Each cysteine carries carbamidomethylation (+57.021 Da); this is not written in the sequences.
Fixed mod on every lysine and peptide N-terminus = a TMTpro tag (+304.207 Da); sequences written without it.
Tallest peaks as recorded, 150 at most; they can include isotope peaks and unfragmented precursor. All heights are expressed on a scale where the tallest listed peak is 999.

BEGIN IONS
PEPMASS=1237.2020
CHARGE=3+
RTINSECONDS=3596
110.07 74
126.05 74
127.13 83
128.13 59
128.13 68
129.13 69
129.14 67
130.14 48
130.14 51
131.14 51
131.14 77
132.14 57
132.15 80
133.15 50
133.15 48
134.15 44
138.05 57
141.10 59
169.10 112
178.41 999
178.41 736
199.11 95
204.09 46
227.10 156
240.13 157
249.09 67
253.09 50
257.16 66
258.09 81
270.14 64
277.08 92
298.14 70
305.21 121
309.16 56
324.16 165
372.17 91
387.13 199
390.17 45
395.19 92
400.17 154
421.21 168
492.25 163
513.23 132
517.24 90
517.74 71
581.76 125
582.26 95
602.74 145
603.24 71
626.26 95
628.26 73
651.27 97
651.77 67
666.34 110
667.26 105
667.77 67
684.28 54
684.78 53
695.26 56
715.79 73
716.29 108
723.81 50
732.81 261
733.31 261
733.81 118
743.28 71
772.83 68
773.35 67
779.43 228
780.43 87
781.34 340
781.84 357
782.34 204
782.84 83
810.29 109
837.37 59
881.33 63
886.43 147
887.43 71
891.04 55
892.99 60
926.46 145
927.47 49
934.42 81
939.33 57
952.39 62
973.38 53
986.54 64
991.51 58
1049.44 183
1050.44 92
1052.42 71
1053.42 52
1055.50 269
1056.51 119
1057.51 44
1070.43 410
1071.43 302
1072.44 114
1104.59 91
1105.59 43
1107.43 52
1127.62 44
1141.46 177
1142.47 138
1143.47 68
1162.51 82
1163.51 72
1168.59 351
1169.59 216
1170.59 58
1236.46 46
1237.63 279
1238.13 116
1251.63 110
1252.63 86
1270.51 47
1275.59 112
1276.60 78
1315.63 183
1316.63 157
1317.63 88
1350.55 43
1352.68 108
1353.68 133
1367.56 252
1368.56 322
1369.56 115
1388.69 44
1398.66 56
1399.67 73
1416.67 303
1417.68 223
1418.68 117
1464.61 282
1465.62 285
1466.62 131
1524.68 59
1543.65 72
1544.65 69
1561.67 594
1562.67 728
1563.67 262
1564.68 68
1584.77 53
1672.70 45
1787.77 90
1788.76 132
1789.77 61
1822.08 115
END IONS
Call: CEYLM(diox)ELM(ox)TPAACPEPPPEAPTEDDHDEL (confidence 40%); else anything else (confidence 60%)
Neutral mass: 3708.584 Da
Peak labels:
m/z 110.07: imm H
m/z 127.13: tag reporter
m/z 128.13: tag reporter
m/z 128.13: tag reporter
m/z 129.13: tag reporter
m/z 129.14: tag reporter
m/z 130.14: tag reporter
m/z 130.14: tag reporter
m/z 131.14: tag reporter
m/z 131.14: tag reporter
m/z 132.14: tag reporter
m/z 132.15: tag reporter
m/z 133.15: tag reporter
m/z 133.15: tag reporter
m/z 134.15: tag reporter
m/z 240.13: PAA internal
m/z 270.14: TPA internal
m/z 298.14: PEA internal
m/z 305.21: intact tag
m/z 324.16: PEP internal
m/z 387.13: CPE internal
m/z 390.17: ELM(ox) internal
m/z 395.19: PPEA internal
m/z 400.17: PAAC internal
m/z 421.21: PEPP internal
m/z 492.25: PPPEA internal
m/z 513.23: y4
m/z 626.26: PAACPE internal
m/z 628.26: y5
m/z 684.28: y12(2+)
m/z 684.78: y12(2+)+i
m/z 695.26: PTEDDH internal
m/z 723.81: y13-H2O(2+)
m/z 732.81: y13(2+)
m/z 733.31: y13(2+)+i
m/z 733.81: y13(2+)+2i
m/z 743.28: y6
m/z 781.34: y14(2+)
m/z 781.84: y14(2+)+i
m/z 782.34: y14(2+)+2i
m/z 782.84: y14(2+)+3i
m/z 973.38: y8
m/z 1052.42: y9-H2O
m/z 1053.42: y9-H2O+i
m/z 1070.43: y9
m/z 1071.43: y9+i
m/z 1072.44: y9+2i
m/z 1141.46: y10
m/z 1142.47: y10+i
m/z 1143.47: y10+2i
m/z 1162.51: b6
m/z 1163.51: b6+i
m/z 1270.51: y11
m/z 1275.59: b7
m/z 1276.60: b7+i
m/z 1367.56: y12
m/z 1368.56: y12+i
m/z 1369.56: y12+2i
m/z 1464.61: y13
m/z 1465.62: y13+i
m/z 1466.62: y13+2i
m/z 1543.65: y14-H2O
m/z 1544.65: y14-H2O+i
m/z 1561.67: y14
m/z 1562.67: y14+i
m/z 1563.67: y14+2i
m/z 1564.68: y14+3i
m/z 1672.70: y15-H2O
m/z 1787.77: y16
m/z 1788.76: y16+i
m/z 1789.77: y16+2i

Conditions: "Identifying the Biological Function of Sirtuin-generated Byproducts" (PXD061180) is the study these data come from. Material from Homo sapiens was analysed. Experimental condition: strain: HCT116; material: cell lysate; extract: soluble fraction after 48-58 °C heat gradient; multiplexed treatments: water control, O-acetyl-ADP-ribose, ADP-ribose, nicotinamide, NAD, AMP (1 mM each). Protease for the digest: trypsin. The instrument in this experiment was Orbitrap Fusion Lumos; ions were fragmented by HCD.